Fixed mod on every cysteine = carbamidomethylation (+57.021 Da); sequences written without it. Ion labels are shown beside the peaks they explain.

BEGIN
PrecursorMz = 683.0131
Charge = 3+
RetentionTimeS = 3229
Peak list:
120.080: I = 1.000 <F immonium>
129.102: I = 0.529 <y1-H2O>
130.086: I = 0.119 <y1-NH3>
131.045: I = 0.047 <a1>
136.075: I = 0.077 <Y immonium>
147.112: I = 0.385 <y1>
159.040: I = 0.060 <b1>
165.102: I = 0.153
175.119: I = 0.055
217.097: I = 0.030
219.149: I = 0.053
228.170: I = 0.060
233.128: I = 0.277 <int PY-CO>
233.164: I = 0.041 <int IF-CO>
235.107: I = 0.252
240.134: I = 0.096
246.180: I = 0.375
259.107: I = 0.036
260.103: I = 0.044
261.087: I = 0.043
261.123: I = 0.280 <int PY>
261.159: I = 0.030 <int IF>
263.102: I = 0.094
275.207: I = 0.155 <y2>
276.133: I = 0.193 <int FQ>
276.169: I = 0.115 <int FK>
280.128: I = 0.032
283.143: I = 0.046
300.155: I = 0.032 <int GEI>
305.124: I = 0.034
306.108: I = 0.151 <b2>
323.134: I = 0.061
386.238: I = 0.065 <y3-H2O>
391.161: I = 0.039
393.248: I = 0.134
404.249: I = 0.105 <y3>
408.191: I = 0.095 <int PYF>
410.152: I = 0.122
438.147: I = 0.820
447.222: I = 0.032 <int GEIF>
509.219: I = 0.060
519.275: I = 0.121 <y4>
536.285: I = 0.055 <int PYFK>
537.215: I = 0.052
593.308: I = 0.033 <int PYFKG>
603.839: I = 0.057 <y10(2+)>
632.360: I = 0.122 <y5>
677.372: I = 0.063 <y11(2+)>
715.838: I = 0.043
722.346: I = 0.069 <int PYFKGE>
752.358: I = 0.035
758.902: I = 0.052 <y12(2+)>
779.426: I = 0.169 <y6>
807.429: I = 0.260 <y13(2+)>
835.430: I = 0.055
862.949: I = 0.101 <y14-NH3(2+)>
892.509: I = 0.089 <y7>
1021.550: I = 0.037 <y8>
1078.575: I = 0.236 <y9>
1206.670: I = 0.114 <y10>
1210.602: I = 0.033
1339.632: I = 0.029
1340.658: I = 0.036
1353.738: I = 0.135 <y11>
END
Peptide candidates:
#1 (carb)-DFQPYFKGEIFLDEKK (prob. 0.99)
Modified residues: carbamylation on the N-terminus | Formula: C97H139N21O28 | Calculated monoisotopic mass: 2046.0098 Da | Precursor mass error: +3.7 ppm | Explained intensity: 65% | Bond coverage: 15 of 15 | Order not shown by the fragments: none

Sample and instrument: The sample originates from Homo sapiens. Sample details: clinical group: histologically normal; time: fetal; material: testis; extract: basic reversed-phase peptide fractionation; method: basic reversed-phase fractionation, LTQ Orbitrap Elite; fraction: 11. Proteins were subjected to digestion with trypsin. Method used for fragmentation: HCD.